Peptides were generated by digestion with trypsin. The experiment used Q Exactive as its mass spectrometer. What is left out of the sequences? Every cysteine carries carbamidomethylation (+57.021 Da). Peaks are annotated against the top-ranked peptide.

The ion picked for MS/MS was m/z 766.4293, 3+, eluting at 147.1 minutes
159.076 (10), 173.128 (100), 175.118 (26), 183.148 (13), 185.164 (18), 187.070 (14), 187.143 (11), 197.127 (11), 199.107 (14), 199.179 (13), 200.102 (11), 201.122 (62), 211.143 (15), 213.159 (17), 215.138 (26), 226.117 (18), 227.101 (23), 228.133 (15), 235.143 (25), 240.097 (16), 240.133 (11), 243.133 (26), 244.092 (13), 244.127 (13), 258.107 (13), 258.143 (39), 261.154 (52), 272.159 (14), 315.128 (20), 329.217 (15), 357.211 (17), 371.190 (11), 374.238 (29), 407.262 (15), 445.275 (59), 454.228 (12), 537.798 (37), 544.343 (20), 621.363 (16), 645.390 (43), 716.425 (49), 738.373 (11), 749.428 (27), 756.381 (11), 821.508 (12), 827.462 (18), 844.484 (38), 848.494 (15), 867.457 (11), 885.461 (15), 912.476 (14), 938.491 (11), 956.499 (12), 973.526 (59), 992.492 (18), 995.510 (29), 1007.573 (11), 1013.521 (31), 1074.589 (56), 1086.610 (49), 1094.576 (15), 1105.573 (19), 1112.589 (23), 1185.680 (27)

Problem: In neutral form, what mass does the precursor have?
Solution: Neutral mass = 3 × (m/z − 1.00728) = 2296.266 Da.

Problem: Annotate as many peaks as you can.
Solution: a2 173.128 | int(VL-CO) 185.164 | int(TI-CO) 187.143 | int(TI-H2O) 197.127 | int(QA) 200.102 | b2 201.122 | int(VL) 213.159 | int(TI) 215.138 | int(LN) 228.133 | int(EQ-H2O) 240.097 | b3-H2O 240.133 | int(LE) 243.133 | int(DQ) 244.092 | y2-NH3 244.127 | int(EQ) 258.107 | b3 258.143 | y2 261.154 | int(ATV) 272.159 | int(DQA) 315.128 | a4 329.217 | b4 357.211 | int(LEQ) 371.190 | y3 374.238 | y4 445.275 | y5 544.343 | y6 645.390 | y7 716.425 | y8-NH3 827.462 | y8 844.484 | b9-H2O 867.457 | b9 885.461 | b10-H2O 938.491 | b10 956.499 | y9 973.526 | b11-H2O 995.510 | b11 1013.521 | y10 1086.610 | b12-H2O 1094.576 | b12 1112.589 | y11 1185.680

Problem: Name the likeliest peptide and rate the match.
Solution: TVGVTIDQAAGVVLEQATVALNK
Confidence: 0.99
Other contenders: nothing close

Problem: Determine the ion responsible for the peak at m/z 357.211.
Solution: m/z 357.211 = b4; the first 4 residues (TVGV), charge 1+.

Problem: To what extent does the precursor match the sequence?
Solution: Using the theoretical m/z of 766.4286, one obtains an error of +1.0 ppm.